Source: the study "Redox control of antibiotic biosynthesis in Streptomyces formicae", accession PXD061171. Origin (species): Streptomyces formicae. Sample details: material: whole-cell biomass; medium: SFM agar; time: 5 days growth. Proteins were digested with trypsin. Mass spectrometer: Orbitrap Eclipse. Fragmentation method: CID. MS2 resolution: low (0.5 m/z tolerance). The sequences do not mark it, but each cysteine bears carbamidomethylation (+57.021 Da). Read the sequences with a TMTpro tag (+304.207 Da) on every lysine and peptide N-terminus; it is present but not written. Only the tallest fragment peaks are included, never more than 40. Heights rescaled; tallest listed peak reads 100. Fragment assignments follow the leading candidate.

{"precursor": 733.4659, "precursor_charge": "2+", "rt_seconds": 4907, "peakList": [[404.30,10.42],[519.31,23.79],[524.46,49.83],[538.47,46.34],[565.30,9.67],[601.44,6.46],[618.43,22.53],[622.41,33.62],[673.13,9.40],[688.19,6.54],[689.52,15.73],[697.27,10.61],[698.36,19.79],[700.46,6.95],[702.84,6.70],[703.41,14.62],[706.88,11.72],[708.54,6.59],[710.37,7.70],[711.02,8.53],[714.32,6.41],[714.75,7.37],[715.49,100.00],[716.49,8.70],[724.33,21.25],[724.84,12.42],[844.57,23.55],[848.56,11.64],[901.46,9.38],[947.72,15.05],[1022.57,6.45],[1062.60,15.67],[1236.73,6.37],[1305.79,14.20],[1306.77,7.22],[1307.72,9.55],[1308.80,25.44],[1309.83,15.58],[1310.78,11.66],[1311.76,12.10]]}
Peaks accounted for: 565.30 = y3 +GGK, 622.41 = y4 +G, 848.56 = y6 +LL, 947.72 = y7 +V, 1062.60 = y8 +D, 404.30 = b1 +V, 519.31 = b2 +D, 618.43 = b3 +V, 844.57 = b5 +LL, 901.46 = b6 +G, 601.44 = b3-NH3, 724.33 = p-H2O++
Candidate sequences:
1. VDVLLGGGK (confidence 0.99)
Modifications: only the fixed ones
Molecular formula: C54[13C]14H118N12[15N]4O18
Calculated mass: 1464.9161 Da
Bonds covered: 5 of 8
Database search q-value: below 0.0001
Neutral mass: 1464.917 Da